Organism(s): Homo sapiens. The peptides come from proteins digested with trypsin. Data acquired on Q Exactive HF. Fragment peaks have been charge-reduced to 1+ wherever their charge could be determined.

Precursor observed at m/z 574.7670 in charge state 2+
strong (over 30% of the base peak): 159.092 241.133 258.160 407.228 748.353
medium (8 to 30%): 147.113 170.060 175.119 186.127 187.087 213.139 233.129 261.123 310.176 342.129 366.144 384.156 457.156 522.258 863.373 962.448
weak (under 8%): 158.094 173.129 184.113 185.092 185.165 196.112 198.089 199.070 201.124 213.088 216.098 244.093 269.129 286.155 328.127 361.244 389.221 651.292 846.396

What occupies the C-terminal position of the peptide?
The residue is lysine (K).

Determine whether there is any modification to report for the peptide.
Modifications to report: none.

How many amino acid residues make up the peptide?
9 residues long.

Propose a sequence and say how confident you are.
  WVDPEDPYK (almost certain, 99%)

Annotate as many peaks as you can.
147.113	y1
159.092	imm. W
185.092	internal-DP-CO
213.088	internal-DP
233.129	internal-PY-CO
258.160	a2
261.123	internal-PY
286.155	b2
310.176	y2
342.129	internal-DPE
389.221	y3-H2O
407.228	y3
457.156	internal-DPED
522.258	y4
651.292	y5
748.353	y6
863.373	y7
962.448	y8

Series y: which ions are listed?
y1, y2, y3, y4, y5, y6, y7 and y8.

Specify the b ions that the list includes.
b2.

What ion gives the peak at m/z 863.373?
Assignment for m/z 863.373: y7, i.e. the last 7 residues (DPEDPYK), charge 1+.